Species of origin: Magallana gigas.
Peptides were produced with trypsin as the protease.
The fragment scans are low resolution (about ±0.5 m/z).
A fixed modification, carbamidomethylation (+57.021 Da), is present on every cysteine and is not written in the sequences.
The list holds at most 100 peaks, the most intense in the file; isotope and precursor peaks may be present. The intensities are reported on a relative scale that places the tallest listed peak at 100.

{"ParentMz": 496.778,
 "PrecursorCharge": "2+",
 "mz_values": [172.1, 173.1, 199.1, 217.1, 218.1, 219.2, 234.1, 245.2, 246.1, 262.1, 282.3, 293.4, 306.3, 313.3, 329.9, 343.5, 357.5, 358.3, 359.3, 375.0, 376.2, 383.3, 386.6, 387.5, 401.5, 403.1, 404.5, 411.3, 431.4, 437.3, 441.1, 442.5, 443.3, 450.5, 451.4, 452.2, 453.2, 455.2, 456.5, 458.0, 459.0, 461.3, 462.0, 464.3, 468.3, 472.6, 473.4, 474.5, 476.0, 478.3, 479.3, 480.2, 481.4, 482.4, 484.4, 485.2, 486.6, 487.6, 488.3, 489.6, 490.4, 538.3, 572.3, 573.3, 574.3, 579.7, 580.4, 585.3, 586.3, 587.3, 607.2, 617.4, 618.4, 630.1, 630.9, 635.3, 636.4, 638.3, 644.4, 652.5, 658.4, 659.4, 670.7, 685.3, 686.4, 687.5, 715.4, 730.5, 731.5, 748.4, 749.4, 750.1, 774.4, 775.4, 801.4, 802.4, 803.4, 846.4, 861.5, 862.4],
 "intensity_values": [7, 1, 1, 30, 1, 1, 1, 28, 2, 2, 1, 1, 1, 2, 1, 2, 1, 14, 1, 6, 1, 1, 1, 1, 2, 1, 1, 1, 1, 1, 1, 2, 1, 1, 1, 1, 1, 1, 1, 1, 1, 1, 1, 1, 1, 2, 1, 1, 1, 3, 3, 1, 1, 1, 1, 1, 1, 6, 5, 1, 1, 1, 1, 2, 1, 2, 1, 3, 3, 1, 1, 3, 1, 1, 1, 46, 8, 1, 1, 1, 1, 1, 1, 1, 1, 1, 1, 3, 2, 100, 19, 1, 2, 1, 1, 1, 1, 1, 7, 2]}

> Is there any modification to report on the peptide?
No reportable modification.

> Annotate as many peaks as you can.
217.1 (a2), 245.2 (b2), 358.3 (b3), 359.3 (b3 iso1), 617.4 (y5-H2O), 635.3 (y5), 636.4 (y5 iso1), 730.5 (y6-H2O), 748.4 (y6), 749.4 (y6 iso1), 861.5 (y7), 862.4 (y7 iso1)

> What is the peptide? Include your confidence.
#1 MIIPYIDK, 0.99

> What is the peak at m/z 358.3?
The peak at m/z 358.3 is b3: the first 3 residues (MII), charge 1+.